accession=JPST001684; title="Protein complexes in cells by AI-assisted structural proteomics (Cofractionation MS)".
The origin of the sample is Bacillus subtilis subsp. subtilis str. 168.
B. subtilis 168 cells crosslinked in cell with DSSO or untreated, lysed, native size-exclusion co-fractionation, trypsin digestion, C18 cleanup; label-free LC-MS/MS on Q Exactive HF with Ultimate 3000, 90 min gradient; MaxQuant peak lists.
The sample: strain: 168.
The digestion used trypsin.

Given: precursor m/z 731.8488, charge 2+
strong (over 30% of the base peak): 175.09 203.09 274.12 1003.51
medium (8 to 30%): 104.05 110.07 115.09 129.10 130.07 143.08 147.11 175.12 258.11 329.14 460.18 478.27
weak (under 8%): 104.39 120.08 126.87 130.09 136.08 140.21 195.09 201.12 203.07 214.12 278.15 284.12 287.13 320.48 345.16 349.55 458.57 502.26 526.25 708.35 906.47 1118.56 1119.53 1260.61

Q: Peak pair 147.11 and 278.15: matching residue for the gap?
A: Spacing 131.04 -> methionine (M), residue mass 131.04.

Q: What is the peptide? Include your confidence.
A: MAAADPGELESIMK (confidence 0.99)

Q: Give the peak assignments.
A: [(147.11, "y1"), (278.15, "y2"), (478.27, "y4"), (906.47, "y8"), (1003.51, "y9"), (502.26, "y9 2+"), (1118.56, "y10"), (1260.61, "y12"), (203.09, "b2"), (274.12, "b3"), (345.16, "b4"), (460.18, "b5"), (129.10, "y1-H2O"), (130.09, "y1-NH3"), (175.09, "a2"), (115.09, "internal-AA-CO"), (143.08, "internal-AA"), (201.12, "internal-SI"), (214.12, "internal-AAA"), (258.11, "internal-AAD"), (284.12, "internal-ADP"), (329.14, "internal-AAAD"), (526.25, "internal-PGELE"), (104.05, "imm. M")]

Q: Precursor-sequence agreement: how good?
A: That is an error of -0.9 ppm, since the calculated m/z is 731.8495.

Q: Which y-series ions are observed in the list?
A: y1, y2, y4, y8, y9, y10 and y12.

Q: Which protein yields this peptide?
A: Putative ATP-binding protein YdiF (ydiF, O05519), residues 108 to 121.

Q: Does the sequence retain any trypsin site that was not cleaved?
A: It has none.